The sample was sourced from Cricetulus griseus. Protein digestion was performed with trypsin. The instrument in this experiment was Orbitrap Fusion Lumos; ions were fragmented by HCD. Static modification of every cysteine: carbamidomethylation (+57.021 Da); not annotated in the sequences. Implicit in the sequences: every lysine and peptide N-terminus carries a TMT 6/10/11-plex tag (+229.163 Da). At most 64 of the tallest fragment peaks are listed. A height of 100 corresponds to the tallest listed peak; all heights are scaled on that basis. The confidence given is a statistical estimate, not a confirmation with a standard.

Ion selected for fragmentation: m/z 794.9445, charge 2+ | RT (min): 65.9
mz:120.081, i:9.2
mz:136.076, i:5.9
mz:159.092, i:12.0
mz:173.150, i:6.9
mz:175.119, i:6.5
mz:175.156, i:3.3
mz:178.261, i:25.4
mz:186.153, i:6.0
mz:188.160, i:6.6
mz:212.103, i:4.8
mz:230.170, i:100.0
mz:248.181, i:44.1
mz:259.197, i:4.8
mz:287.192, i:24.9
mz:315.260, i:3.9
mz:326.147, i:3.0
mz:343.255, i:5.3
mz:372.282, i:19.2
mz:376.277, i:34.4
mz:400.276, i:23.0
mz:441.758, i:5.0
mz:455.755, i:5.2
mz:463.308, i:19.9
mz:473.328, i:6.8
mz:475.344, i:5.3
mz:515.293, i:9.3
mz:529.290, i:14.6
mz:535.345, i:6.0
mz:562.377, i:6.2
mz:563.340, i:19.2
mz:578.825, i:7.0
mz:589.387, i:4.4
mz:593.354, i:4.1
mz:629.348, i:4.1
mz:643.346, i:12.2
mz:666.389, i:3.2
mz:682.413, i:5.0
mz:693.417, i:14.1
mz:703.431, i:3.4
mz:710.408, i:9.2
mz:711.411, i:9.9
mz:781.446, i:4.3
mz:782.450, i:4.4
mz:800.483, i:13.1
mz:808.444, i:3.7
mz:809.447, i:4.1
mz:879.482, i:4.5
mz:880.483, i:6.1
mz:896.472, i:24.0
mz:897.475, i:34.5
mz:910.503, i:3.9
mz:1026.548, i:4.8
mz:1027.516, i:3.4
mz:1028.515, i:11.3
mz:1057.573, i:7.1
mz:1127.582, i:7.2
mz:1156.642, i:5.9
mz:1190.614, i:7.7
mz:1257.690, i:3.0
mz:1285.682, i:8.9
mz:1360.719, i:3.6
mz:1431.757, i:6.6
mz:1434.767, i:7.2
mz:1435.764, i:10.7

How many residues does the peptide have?
Residue count: 10.

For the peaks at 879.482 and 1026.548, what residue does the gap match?
Delta = 147.066; match: phenylalanine (F) (residue mass 147.068).

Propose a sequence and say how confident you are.
GIYFADMVSK
Posterior probability: 99%

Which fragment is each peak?
120.081 imm(F)
136.076 imm(Y)
230.170 cleaved tag
259.197 a1
287.192 b1
372.282 a2
376.277 y1
400.276 b2
463.308 y2
535.345 a3
562.377 y3
563.340 b3
643.346 y9-NH3++
682.413 a4
693.417 y4
710.408 b4
781.446 b5
808.444 y5
879.482 y6
896.472 b6
1026.548 y7
1027.516 b7
1285.682 y9-NH3

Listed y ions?
y1, y2, y3, y4, y5, y6 and y7.

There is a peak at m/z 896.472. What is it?
You are looking at b6 at m/z 896.472, which corresponds to the first 6 residues (GIYFAD), charge 1+.